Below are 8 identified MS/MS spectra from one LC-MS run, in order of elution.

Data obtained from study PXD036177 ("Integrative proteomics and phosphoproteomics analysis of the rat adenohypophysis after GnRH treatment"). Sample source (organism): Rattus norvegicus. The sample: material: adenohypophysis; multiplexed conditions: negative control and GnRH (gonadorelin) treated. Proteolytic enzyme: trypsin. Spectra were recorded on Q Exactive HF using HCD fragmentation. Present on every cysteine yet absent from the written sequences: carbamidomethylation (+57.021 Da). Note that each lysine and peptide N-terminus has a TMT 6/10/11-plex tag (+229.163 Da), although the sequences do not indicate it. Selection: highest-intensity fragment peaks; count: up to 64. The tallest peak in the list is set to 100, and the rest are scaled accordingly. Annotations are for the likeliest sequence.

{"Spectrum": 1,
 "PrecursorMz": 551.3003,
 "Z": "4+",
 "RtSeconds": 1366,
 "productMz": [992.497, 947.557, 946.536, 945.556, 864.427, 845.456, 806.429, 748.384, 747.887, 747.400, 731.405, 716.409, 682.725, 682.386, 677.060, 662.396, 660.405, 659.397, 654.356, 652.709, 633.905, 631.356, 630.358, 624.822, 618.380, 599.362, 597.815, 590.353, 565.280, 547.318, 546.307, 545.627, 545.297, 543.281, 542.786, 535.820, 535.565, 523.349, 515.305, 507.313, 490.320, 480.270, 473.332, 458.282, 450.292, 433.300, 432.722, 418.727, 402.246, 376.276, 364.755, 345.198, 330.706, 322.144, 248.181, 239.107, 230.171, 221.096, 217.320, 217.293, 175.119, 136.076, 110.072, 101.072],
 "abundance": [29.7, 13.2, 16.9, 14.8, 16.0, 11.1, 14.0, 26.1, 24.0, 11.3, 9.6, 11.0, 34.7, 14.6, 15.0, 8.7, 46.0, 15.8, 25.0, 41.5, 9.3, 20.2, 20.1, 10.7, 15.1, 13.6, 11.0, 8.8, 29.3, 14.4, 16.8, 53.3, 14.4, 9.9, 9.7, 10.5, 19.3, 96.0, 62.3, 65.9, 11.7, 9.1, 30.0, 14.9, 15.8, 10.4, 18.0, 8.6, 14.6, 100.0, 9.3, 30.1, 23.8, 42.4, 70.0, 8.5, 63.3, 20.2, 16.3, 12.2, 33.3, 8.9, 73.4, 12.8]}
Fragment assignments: y1 = 175.119 | y3 = 402.246 | y5 = 630.358 | y6 = 731.405 | y7 = 845.456 | b4^2 = 450.292 | b5^2 = 507.313 | b7^2 = 599.362 | b6-NH3^2 = 547.318 | b7-H2O^2 = 590.353 | intact tag = 230.171
Candidate: KTPNNPSCNTDLINR (prob. 90%)
Monoisotopic mass: 2201.1628 Da; Precursor error: +4.2 ppm
Probable second peptide in the scan: TSQLM[Oxidation]VQQNK/3 at m/z 550.98, with y1 = 376.276 | y2 = 490.320 | b3 = 546.307 | y3 = 618.380 | b4 = 659.397 | b5 = 806.429

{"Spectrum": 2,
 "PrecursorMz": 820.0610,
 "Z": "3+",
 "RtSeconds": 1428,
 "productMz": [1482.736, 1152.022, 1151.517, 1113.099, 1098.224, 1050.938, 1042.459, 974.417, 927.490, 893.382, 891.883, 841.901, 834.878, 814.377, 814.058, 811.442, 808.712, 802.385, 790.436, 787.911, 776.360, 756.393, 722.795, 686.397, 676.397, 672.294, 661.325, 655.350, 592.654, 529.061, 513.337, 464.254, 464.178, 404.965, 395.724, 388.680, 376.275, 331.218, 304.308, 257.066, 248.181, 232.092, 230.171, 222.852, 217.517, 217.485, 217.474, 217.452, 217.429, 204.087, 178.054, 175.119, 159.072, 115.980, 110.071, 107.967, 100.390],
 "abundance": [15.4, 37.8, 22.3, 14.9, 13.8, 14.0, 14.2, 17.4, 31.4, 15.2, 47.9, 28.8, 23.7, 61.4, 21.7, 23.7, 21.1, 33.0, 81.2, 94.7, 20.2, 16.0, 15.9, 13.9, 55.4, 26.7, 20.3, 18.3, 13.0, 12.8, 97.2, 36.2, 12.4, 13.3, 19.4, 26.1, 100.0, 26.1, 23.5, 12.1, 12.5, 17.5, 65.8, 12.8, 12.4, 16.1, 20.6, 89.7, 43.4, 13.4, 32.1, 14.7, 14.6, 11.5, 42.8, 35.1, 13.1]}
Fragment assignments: y1 = 376.275 | y2 = 513.337 | y3 = 676.397 | y4 = 790.436 | y4^2 = 395.724 | y5 = 927.490 | y5^2 = 464.254 | y12^2 = 841.901 | b3 = 661.325 | b4 = 776.360 | b4^2 = 388.680 | b9^2 = 672.294 | b12^2 = 834.878 | b13^2 = 891.883 | p-H2O^3 = 814.058 | p-NH3^3 = 814.377 | imm(H) = 110.071 | intact tag = 230.171
Candidate: CRDDSFFGETSHNYHK (prob. 99%)
Monoisotopic mass: 2457.1537 Da; Precursor error: +3.0 ppm

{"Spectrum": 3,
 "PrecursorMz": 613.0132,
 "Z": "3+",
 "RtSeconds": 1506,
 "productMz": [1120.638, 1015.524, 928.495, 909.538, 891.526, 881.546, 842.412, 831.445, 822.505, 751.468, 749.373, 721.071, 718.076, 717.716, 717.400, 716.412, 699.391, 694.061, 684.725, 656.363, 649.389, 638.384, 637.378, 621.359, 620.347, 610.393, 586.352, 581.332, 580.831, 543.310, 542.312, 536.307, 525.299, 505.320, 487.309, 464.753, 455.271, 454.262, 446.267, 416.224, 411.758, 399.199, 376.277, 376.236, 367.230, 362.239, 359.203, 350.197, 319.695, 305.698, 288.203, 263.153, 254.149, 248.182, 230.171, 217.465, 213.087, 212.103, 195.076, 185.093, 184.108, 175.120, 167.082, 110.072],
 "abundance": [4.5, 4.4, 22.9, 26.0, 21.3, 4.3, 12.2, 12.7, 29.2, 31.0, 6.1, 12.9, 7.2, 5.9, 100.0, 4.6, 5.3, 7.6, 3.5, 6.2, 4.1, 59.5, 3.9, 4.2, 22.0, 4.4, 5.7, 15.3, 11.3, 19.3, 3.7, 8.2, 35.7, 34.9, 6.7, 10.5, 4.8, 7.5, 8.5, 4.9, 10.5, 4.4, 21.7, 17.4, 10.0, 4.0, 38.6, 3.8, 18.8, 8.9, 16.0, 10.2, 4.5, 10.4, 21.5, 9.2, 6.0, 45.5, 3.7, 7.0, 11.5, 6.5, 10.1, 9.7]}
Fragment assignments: y1 = 376.277 | y2 = 505.320 | y3 = 620.347 | y4 = 717.400 | y4^2 = 359.203 | y5 = 831.445 | y5^2 = 416.224 | y6 = 928.495 | y6^2 = 464.753 | y7 = 1015.524 | b1 = 367.230 | b2 = 454.262 | b3 = 525.299 | b3^2 = 263.153 | b4 = 638.384 | b4^2 = 319.695 | b5 = 751.468 | b5^2 = 376.236 | b6 = 822.505 | b6^2 = 411.758 | b7 = 909.538 | b7^2 = 455.271 | b9 = 1120.638 | y2-H2O = 487.309 | y4-H2O = 699.391 | y4-H2O^2 = 350.197 | b3-H2O^2 = 254.149 | b7-H2O = 891.526 | b7-H2O^2 = 446.267 | a4 = 610.393 | a7 = 881.546 | int SP-H2O = 167.082 | int PN-CO = 184.108 | int SP = 185.093 | int PN = 212.103 | int PD = 213.087 | imm(H) = 110.072 | intact tag = 230.171
Candidate: HSAILASPNPDEK (prob. 99%)
Monoisotopic mass: 1836.0147 Da; Precursor error: +1.7 ppm

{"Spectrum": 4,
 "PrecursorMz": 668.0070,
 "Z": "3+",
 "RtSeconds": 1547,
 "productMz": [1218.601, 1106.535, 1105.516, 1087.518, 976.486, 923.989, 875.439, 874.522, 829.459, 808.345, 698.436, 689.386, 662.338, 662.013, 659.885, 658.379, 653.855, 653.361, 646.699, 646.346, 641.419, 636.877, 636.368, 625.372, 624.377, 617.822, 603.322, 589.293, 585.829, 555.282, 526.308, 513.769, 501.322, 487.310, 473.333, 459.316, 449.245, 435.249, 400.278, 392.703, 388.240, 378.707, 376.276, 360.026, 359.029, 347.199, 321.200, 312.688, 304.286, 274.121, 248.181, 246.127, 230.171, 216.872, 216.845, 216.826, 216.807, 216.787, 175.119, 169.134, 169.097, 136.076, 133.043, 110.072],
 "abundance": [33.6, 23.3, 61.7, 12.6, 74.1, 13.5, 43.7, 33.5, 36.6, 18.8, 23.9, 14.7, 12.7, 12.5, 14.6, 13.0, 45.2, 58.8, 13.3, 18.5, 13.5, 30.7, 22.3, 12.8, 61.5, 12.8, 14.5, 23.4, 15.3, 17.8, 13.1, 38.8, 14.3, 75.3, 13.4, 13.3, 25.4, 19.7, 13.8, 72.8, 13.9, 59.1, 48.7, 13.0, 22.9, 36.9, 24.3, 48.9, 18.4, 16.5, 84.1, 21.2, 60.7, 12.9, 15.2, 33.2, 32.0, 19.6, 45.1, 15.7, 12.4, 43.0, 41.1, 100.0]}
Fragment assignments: y1 = 175.119 | y4 = 526.308 | y7 = 875.439 | y8 = 976.486 | b2 = 388.240 | b3 = 487.310 | b4^2 = 312.688 | b5^2 = 392.703 | b6^2 = 449.245 | b7^2 = 513.769 | y9-H2O = 1087.518 | b8-H2O^2 = 555.282 | a3 = 459.316 | p-NH3^3 = 662.338 | int CL-CO = 246.127 | int CL = 274.121 | imm(H) = 110.072 | imm(C(cam)) = 133.043 | imm(Y) = 136.076 | intact tag = 230.171
Candidate: ASVHCLETGEYTHIR (prob. 99%)
Monoisotopic mass: 2000.9941 Da; Precursor error: +2.5 ppm

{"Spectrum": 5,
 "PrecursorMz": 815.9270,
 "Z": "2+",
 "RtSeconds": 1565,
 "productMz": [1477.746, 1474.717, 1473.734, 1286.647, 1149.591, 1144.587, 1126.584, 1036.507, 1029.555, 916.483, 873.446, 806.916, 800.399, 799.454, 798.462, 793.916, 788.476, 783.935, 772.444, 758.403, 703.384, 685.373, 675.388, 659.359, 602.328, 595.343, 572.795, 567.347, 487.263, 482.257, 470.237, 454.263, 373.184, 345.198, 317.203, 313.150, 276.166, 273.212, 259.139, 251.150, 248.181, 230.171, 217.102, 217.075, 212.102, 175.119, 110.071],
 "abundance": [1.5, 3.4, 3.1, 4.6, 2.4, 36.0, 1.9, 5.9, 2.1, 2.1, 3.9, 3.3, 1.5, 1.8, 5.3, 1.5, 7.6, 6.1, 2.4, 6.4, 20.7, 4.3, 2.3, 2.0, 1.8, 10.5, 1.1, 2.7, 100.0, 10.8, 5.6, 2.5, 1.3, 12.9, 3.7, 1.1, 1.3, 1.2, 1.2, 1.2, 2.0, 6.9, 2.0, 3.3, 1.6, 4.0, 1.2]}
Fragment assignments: y1 = 175.119 | y2 = 276.166 | y4 = 487.263 | y8 = 873.446 | y9 = 1036.507 | y10 = 1149.591 | y11 = 1286.647 | b1 = 345.198 | b2 = 482.257 | b3 = 595.343 | b4 = 758.403 | b6 = 916.483 | b7 = 1029.555 | b8 = 1144.587 | b8^2 = 572.795 | y2-NH3 = 259.139 | y3-NH3 = 373.184 | y4-NH3 = 470.237 | b8-H2O = 1126.584 | a1 = 317.203 | a2 = 454.263 | a3 = 567.347 | p-H2O^2 = 806.916 | int PN = 212.102 | int HL = 251.150 | int PNT = 313.150 | imm(H) = 110.071 | intact tag = 230.171
Candidate: DHLYGTLDPNTR (prob. 99%)
Monoisotopic mass: 1629.8314 Da; Precursor error: +4.9 ppm

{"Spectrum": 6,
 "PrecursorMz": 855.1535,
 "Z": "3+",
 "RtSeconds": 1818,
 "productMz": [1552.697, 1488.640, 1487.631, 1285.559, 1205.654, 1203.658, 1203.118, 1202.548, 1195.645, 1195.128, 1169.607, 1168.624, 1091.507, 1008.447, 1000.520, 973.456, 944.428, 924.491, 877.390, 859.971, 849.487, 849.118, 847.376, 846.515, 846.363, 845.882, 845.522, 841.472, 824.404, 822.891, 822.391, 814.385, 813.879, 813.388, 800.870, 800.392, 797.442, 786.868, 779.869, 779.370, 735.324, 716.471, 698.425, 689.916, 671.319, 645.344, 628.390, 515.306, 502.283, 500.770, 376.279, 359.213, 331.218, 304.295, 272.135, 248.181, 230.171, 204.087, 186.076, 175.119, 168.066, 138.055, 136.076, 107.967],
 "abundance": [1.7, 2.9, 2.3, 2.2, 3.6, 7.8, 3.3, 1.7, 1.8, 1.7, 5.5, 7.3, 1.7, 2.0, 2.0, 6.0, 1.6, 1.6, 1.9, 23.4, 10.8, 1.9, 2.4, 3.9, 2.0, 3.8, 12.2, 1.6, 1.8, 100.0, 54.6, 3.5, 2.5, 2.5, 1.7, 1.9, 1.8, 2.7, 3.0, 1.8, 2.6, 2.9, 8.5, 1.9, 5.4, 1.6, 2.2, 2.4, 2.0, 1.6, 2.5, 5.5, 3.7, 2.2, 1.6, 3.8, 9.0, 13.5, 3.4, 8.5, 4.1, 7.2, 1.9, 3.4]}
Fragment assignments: y1 = 175.119 | y10 = 1000.520 | y10^2 = 500.770 | y12 = 1168.624 | y17^2 = 859.971 | y18^2 = 924.491 | b2 = 716.471 | b3 = 845.522 | b8^2 = 698.425 | b8-NH3^2 = 689.916 | p-NH3^3 = 849.487 | imm(Y) = 136.076 | intact tag = 230.171
Candidate: KEEPPSLRPAPPPISGGGYR (prob. 90%)
Monoisotopic mass: 2562.4324 Da; Precursor error: +2.4 ppm

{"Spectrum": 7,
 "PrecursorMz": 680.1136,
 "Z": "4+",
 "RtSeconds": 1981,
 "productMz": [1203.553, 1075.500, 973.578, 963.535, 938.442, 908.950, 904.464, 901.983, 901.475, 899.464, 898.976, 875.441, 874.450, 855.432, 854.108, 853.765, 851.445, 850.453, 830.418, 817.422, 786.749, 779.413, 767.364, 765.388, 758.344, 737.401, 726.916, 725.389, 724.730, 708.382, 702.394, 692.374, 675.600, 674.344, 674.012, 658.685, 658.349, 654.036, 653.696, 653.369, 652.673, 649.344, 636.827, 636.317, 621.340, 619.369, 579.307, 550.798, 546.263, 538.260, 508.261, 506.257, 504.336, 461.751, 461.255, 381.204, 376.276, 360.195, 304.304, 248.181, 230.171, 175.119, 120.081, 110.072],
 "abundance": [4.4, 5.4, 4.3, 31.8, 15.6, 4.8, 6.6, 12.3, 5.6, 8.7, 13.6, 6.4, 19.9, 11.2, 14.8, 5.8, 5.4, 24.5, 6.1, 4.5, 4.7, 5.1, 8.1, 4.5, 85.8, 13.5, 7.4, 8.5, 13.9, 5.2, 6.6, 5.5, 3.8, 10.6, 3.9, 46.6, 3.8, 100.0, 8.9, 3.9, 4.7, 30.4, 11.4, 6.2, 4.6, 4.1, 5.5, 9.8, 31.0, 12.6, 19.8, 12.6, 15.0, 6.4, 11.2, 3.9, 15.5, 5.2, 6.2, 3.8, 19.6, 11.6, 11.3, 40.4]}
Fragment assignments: y1 = 175.119 | y3 = 360.195 | y5 = 546.263 | y7 = 758.344 | y13^2 = 850.453 | y14^2 = 898.976 | y18^3 = 737.401 | b2 = 508.261 | b3 = 621.340 | b4 = 708.382 | b5 = 765.388 | b6^2 = 461.255 | b13^3 = 654.036 | b15^3 = 724.730 | b17^3 = 786.749 | b6-NH3 = 904.464 | p-H2O^4 = 675.600 | intact tag = 230.171
Candidate: YDLSGRPLNIKEDPDGENAR (prob. 99%)
Monoisotopic mass: 2716.4186 Da; Precursor error: +2.5 ppm
Probable second peptide in the scan: DFTVSALHGDM[Oxidation]DQK/3 at m/z 680.02, with y1 = 376.276 | y2 = 504.336 | b5 = 779.413 | y6 = 938.442 | b7 = 963.535 | y7 = 1075.500

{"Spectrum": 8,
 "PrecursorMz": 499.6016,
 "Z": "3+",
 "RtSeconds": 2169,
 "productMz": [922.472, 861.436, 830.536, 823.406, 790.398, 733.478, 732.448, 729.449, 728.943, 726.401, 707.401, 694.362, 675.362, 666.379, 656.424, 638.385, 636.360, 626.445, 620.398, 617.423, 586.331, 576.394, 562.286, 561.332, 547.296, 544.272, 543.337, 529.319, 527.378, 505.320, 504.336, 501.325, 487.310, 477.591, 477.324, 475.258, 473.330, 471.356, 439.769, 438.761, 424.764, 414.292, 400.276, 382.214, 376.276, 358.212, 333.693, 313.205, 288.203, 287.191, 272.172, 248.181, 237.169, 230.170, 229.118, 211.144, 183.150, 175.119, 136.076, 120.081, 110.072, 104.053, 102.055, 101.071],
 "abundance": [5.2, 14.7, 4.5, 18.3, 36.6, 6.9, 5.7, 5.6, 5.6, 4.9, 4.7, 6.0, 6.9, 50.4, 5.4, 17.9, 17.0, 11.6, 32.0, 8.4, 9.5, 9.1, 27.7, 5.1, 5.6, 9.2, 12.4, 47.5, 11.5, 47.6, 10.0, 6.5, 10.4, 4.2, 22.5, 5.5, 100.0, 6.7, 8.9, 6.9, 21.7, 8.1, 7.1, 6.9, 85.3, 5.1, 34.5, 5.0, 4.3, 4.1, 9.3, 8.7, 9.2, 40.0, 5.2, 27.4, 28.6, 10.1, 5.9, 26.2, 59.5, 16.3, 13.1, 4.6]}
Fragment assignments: y1 = 376.276 | y2 = 505.320 | y3 = 636.360 | y4 = 707.401 | b1 = 287.191 | b3 = 475.258 | b4 = 562.286 | b6 = 790.398 | b7 = 861.436 | y2-H2O = 487.310 | b4-H2O = 544.272 | imm(E) = 102.055 | imm(M) = 104.053 | intact tag = 230.170
Candidate: GMGSLDAMEK (prob. 99%)
Monoisotopic mass: 1495.7780 Da; Precursor error: +3.3 ppm
Probable second peptide in the scan: GLEHPLFPK/3 at m/z 499.31, with b2 = 400.276 | y2 = 473.330 | b3 = 529.319 | y3 = 620.398 | b4 = 666.379 | y4 = 733.478 | y5 = 830.536